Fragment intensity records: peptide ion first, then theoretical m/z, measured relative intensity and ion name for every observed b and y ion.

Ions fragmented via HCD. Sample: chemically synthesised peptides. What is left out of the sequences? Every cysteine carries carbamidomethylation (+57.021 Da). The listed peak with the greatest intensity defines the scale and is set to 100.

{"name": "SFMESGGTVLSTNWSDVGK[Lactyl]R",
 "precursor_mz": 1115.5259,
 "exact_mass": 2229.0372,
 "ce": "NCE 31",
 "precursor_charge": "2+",
 "peakList": [[175.119,51.5,"y(1)"],[235.108,65.7,"b(2)"],[366.148,27.2,"b(3)"],[375.235,9.2,"y(2)"],[432.257,91.2,"y(3)"],[495.191,22.8,"b(4)"],[531.325,48.1,"y(4)"],[582.223,15.7,"b(5)"],[639.244,9.4,"b(6)"],[646.352,15.3,"y(5)"],[667.839,0.5,"y(11)²⁺"],[696.266,8.5,"b(7)"],[733.384,38.4,"y(6)"],[797.313,7.0,"b(8)"],[896.382,8.9,"b(9)"],[919.463,25.5,"y(7)"],[932.955,0.5,"y(17)²⁺"],[1009.466,6.1,"b(10)"],[1033.506,33.3,"y(8)"],[1134.554,37.5,"y(9)"],[1197.546,5.2,"b(12)"],[1221.586,100.0,"y(10)"],[1334.670,79.3,"y(11)"],[1433.738,12.3,"y(12)"],[1497.668,2.5,"b(14)"],[1534.786,3.0,"y(13)"],[1584.700,0.5,"b(15)"],[1591.807,7.0,"y(14)"],[1648.829,13.3,"y(15)"],[1735.861,4.2,"y(16)"],[1798.795,1.1,"b(17)"],[1855.817,1.1,"b(18)"]]}

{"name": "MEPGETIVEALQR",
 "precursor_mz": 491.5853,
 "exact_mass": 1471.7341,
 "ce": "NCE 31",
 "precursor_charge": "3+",
 "peakList": [[175.119,53.5,"y(1)"],[208.634,9.5,"y(3)²⁺"],[244.153,3.2,"y(4)²⁺"],[261.090,21.0,"b(2)"],[303.178,31.2,"y(2)"],[358.208,0.8,"y(6)²⁺"],[414.751,2.7,"y(7)²⁺"],[415.165,0.4,"b(4)"],[416.262,26.8,"y(3)"],[487.299,76.4,"y(4)"],[544.207,4.1,"b(5)"],[558.306,0.9,"y(10)²⁺"],[606.833,7.8,"y(11)²⁺"],[616.341,100.0,"y(5)"],[645.255,18.4,"b(6)"],[671.354,0.3,"y(12)²⁺"],[715.410,75.6,"y(6)"],[758.339,21.9,"b(7)"],[828.494,2.5,"y(7)"],[857.407,2.2,"b(8)"],[929.541,0.3,"y(8)"],[986.450,1.2,"b(9)"],[1058.584,1.5,"y(9)"],[1115.605,0.7,"y(10)"]]}

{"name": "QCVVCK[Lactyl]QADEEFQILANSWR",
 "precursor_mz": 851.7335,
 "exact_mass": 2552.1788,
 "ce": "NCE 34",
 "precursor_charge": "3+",
 "peakList": [[175.119,54.4,"y(1)"],[448.230,10.1,"y(3)"],[562.273,17.6,"y(4)"],[633.310,61.5,"y(5)"],[746.394,100.0,"y(6)"],[859.478,62.9,"y(7)"],[987.537,61.0,"y(8)"],[1134.605,85.5,"y(9)"],[1263.648,45.2,"y(10)"],[1392.691,22.9,"y(11)"],[1507.718,45.4,"y(12)"],[1578.755,11.7,"y(13)"]]}

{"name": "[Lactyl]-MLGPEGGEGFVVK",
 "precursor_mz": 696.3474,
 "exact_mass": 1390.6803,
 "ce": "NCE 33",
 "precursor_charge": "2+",
 "peakList": [[147.113,21.2,"y(1)"],[246.181,19.3,"y(2)"],[345.250,12.0,"y(3)"],[461.237,0.5,"y(9)²⁺"],[492.318,4.8,"y(4)"],[509.764,100.0,"y(10)²⁺"],[538.275,23.8,"y(11)²⁺"],[549.340,20.7,"y(5)"],[594.817,6.9,"y(12)²⁺"],[678.382,6.3,"y(6)"],[735.404,18.4,"y(7)"],[792.425,85.2,"y(8)"],[921.468,31.4,"y(9)"],[1018.520,91.2,"y(10)"],[1075.542,68.0,"y(11)"],[1188.626,40.4,"y(12)"]]}

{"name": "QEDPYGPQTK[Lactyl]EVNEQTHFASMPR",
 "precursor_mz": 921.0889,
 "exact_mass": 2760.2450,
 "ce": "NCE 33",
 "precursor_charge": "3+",
 "peakList": [[175.119,47.6,"y(1)"],[258.108,37.8,"b(2)"],[272.172,70.1,"y(2)"],[373.135,44.6,"b(3)"],[403.212,36.2,"y(3)"],[423.208,21.4,"y(7)²⁺"],[490.244,54.4,"y(4)"],[537.761,10.3,"y(9)²⁺"],[561.281,84.7,"y(5)"],[602.282,10.2,"y(10)²⁺"],[659.304,35.4,"y(11)²⁺"],[690.273,16.2,"b(6)"],[708.350,100.0,"y(6)"],[708.838,26.9,"y(12)²⁺"],[773.359,23.8,"y(13)²⁺"],[845.409,70.0,"y(7)"],[873.417,28.9,"y(14)²⁺"],[923.941,40.5,"y(15)²⁺"],[946.456,61.2,"y(8)"],[1036.497,44.5,"y(17)²⁺"],[1065.008,64.0,"y(18)²⁺"],[1074.515,56.9,"y(9)"],[1146.539,16.7,"y(19)²⁺"],[1195.066,35.6,"y(20)²⁺"],[1203.557,39.3,"y(10)"],[1252.579,13.4,"y(21)²⁺"],[1317.600,97.6,"y(11)"],[1416.669,47.0,"y(12)"],[1545.711,51.2,"y(13)"],[1745.828,19.8,"y(14)"],[1846.875,12.0,"y(15)"]]}

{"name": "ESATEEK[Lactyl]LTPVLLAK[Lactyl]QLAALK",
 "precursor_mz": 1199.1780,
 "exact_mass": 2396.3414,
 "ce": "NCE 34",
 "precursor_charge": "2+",
 "peakList": [[147.113,8.6,"y(1)"],[217.082,3.0,"b(2)"],[260.197,4.4,"y(2)"],[331.234,11.1,"y(3)"],[389.167,9.6,"b(4)"],[402.271,16.9,"y(4)"],[515.355,10.8,"y(5)"],[518.209,8.8,"b(5)"],[643.414,16.1,"y(6)"],[647.252,5.8,"b(6)"],[843.530,15.0,"y(7)"],[847.368,12.8,"b(7)"],[914.567,25.4,"y(8)"],[960.452,3.8,"b(8)"],[1027.651,20.5,"y(9)"],[1061.500,3.9,"b(9)"],[1140.735,17.3,"y(10)"],[1336.856,100.0,"y(12)"],[1437.904,45.3,"y(13)"],[1550.988,26.1,"y(14)"],[1751.104,9.2,"y(15)"],[1880.147,3.4,"y(16)"]]}